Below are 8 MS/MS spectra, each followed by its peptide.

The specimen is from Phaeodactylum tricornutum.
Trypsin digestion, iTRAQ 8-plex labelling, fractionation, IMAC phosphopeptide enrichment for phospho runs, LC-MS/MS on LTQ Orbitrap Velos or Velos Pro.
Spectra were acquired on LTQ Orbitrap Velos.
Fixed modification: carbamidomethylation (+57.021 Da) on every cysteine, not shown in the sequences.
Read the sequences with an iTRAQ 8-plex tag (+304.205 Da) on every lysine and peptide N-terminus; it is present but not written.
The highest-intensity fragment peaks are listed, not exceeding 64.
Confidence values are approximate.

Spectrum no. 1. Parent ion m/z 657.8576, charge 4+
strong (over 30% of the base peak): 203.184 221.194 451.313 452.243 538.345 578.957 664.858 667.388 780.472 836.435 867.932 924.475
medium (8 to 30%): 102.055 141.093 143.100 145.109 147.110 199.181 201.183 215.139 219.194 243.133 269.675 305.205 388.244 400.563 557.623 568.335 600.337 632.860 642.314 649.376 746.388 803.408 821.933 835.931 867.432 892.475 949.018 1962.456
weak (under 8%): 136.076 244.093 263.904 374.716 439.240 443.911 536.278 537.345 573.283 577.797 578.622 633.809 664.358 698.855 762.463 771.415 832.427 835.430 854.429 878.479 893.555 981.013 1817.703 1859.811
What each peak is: y(1) 451.313, y(2) 538.345, y(2)++ 269.675, y(3) 667.388, y(4) 780.472, y(5) 893.555, b(1) 452.243, b(5)++ 600.337, b(6)++ 664.858, b(7)++ 746.388, b(8)++ 803.408, b(9)++ 867.932, b(10)++ 924.475, b(11)++ 981.013, y(3)-H2O 649.376, y(4)-H2O 762.463, internal-EL-CO 215.139, internal-EL 243.133, internal-NE 244.093, immonium E 102.055, immonium Y 136.076, whole tag 305.205
ID: M(+15.99)PM(+15.99)AKEYNELLESK at M+1 (0.85) or M(+15.99)P(+15.99)MAKEYNELLESK at M+1 (0.15)

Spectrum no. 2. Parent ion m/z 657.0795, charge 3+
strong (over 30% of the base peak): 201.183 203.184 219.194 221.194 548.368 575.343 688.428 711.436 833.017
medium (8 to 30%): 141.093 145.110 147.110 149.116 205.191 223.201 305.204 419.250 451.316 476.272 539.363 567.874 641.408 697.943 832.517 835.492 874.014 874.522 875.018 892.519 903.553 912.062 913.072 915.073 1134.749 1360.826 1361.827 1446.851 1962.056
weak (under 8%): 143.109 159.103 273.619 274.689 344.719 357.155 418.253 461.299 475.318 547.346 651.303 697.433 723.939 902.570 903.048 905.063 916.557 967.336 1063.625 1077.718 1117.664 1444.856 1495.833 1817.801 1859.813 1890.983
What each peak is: y(1) 451.316, y(2) 548.368, y(2)++ 274.689, y(4) 1077.718, y(4)++ 539.363, y(5) 1134.749, y(5)++ 567.874, y(6)++ 641.408, y(7)++ 697.943, b(2) 419.250, b(3) 476.272, b(4) 575.343, b(5) 688.428, b(6) 835.492, b(7) 892.519, b(9)++ 711.436, a(4) 547.346
ID: GGGVIFGPKPK (0.99)

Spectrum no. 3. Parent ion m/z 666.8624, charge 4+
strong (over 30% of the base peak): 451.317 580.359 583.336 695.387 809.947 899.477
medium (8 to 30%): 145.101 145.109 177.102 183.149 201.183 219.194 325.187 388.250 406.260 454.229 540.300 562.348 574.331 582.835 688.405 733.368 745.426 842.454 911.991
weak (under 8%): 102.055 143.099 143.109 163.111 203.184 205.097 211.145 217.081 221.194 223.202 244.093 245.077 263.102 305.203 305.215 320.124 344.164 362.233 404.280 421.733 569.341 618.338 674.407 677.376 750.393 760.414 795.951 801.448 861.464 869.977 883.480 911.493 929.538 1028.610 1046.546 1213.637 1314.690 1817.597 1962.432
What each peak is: y(1) 451.317, y(2) 580.359, y(3) 695.387, y(4) 842.454, y(4)++ 421.733, y(5) 899.477, y(6) 1046.546, y(10)++ 750.393, b(1) 406.260, b(3) 618.338, b(4) 733.368, b(5)++ 583.336, b(7)++ 688.405, b(8)++ 745.426, b(9)++ 809.947, b(10)++ 883.480, b(11)++ 911.991, y(2)-H2O 562.348, y(3)-H2O 677.376, b(5)-H2O++ 574.331, internal-FG-CO 177.102, internal-PI-CO 183.149, internal-FG 205.097, internal-PI 211.145, internal-DE-CO 217.081, internal-NE 244.093, internal-DE 245.077, internal-FD 263.102, internal-GFD 320.124, internal-PIN 325.187, internal-PINE 454.229, internal-PDDK 760.414, immonium E 102.055, whole tag 305.215
ID: TPDDKPINEFGFDEK (0.99)

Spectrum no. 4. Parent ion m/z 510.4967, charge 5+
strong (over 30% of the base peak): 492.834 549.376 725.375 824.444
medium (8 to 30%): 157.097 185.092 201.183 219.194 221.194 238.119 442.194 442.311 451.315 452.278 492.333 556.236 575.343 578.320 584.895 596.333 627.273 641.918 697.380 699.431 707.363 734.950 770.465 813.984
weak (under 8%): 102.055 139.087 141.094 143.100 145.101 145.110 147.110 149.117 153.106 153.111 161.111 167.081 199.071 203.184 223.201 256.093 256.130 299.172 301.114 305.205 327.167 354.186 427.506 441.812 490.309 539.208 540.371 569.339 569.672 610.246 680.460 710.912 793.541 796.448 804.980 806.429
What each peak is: y(1) 451.315, y(2)++ 442.311, y(3)++ 492.834, y(4)++ 549.376, y(5)++ 584.895, y(6)++ 641.918, y(7)++ 699.431, y(8)++ 734.950, y(9)++ 770.465, y(10)++ 813.984, y(11)+++ 575.343, b(1) 452.278, b(3) 596.333, b(4) 725.375, b(5) 824.444, y(4)-H2O++ 540.371, y(10)-H2O++ 804.980, b(3)-H2O 578.320, b(4)-H2O 707.363, b(5)-H2O 806.429, a(4) 697.380, a(5) 796.448, internal-PS-CO 157.097, internal-PS-H2O 167.081, internal-PS 185.092, internal-PSA-H2O 238.119, internal-PSA 256.130, internal-NAL 299.172, internal-ADN 301.114, internal-PSAA 327.167, internal-PSAAD 442.194, internal-PSAADN 556.236, immonium E 102.055
ID: FGSEVPSAADNALTKK at M+1 (0.99)

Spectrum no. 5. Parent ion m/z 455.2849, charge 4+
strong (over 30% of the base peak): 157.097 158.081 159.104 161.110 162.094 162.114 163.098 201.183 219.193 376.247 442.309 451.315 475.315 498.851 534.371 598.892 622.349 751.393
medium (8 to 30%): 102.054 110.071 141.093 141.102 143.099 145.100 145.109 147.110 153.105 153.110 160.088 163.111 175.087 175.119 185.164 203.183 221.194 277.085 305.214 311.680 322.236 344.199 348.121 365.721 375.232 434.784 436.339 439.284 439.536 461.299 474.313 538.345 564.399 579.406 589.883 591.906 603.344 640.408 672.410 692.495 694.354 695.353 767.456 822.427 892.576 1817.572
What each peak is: y(1) 451.315, y(2)++ 442.309, y(3)++ 498.851, y(4)++ 534.371, y(5)++ 598.892, y(6)++ 672.410, b(1) 376.247, b(2) 475.315, b(3) 622.349, b(4) 751.393, b(5) 822.427, y(5)-H2O++ 589.883, y(6)-CH4SO++ 640.408, p-CH4SO++++ 439.284, internal-M(+15.99)EA 348.121, immonium E 102.054, whole tag 305.214, p-CH4SO++++ isotope 439.536
ID: AVM(+15.99)EALKK (0.99)

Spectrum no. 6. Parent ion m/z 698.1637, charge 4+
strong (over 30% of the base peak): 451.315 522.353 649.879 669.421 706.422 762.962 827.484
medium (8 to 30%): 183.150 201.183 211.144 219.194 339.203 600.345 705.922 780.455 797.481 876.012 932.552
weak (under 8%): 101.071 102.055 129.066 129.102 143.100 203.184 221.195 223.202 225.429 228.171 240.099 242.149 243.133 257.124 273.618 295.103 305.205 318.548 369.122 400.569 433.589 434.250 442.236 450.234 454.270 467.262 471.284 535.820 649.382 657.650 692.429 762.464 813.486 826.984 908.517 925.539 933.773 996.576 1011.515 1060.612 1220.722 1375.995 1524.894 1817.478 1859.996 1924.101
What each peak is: y(1) 451.315, y(2) 522.353, y(3) 669.421, y(4) 797.481, y(5) 925.539, b(1) 434.250, b(4)++ 535.820, b(5)++ 600.345, b(6)++ 649.879, b(7)++ 706.422, b(8)++ 762.962, b(9)++ 827.484, b(10)++ 876.012, b(11)++ 932.552, b(12)++ 996.576, b(13)++ 1060.612, y(4)-NH3 780.455, y(5)-NH3 908.517, internal-PL-CO 183.150, internal-PL 211.144, internal-LQ 242.149, internal-IE 243.133, internal-QQ 257.124, internal-PLQ 339.203, internal-PLQQ 467.262, immonium Q 101.071, immonium E 102.055
ID: EGFKEVLIEPLQQFAK at M+1 (0.99)

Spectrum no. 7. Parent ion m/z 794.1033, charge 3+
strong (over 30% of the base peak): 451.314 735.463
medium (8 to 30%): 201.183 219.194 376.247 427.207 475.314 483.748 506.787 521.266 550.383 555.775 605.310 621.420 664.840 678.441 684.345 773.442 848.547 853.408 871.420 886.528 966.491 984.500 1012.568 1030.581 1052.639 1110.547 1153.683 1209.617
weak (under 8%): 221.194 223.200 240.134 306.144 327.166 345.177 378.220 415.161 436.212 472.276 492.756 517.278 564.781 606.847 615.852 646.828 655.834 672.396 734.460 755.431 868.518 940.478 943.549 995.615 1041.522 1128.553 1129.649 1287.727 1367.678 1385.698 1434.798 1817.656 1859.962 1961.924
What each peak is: y(1) 451.314, y(2) 550.383, y(3) 621.420, y(4) 678.441, y(5) 735.463, y(6) 848.547, y(7) 995.615, y(8) 1052.639, y(9) 1153.683, b(1) 376.247, b(2) 475.314, b(5) 871.420, b(6) 984.500, b(7) 1041.522, b(8) 1128.553, b(11) 1385.698, b(4)-H3PO4 672.396, b(5)-H3PO4 773.442, b(5)-H2O 853.408, b(6)-H3PO4 886.528, b(6)-H2O 966.491, b(7)-H3PO4 943.549, b(8)-H3PO4 1030.581, b(8)-H2O 1110.547, b(9)-H3PO4 1129.649, b(9)-H2O 1209.617, b(11)-H2O 1367.678, internal-TGF 306.144, internal-GSVT 345.177
ID: AVS(+79.97)QTIGSVTGFLGGAVK (0.99)

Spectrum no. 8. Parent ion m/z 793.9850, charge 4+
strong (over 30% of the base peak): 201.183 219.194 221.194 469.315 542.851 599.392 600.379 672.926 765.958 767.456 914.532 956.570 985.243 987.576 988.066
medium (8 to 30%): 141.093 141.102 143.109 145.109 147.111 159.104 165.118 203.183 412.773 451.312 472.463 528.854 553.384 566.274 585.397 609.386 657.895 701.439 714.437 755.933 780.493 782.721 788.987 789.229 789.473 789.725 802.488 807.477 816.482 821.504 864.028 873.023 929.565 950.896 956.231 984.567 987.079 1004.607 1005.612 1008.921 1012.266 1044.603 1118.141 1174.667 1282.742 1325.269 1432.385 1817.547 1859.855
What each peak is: y(1) 451.312, y(3) 609.386, y(5) 767.456, y(6)++ 600.379, y(7)++ 657.895, y(8)++ 714.437, y(10)++ 821.504, y(12)++ 914.532, y(13)++ 988.066, y(14)++ 1044.603, y(15)++ 1118.141, b(2)++ 412.773, b(3)++ 469.315, b(4)++ 542.851, b(5)++ 599.392, b(6)++ 672.926, b(7)++ 701.439, b(8)++ 765.958, b(9)++ 816.482, b(10)++ 873.023, b(11)++ 929.565, b(12)++ 987.079, b(13)+++ 802.488, b(9)-H2O++ 807.477, p-H2O++++ 789.229, p-NH3++++ 789.473, p-NH3++++ isotope 789.725, b(12)++ isotope 987.576
ID: SKLFIFGETLLDKGTGTK at M+1 (0.99)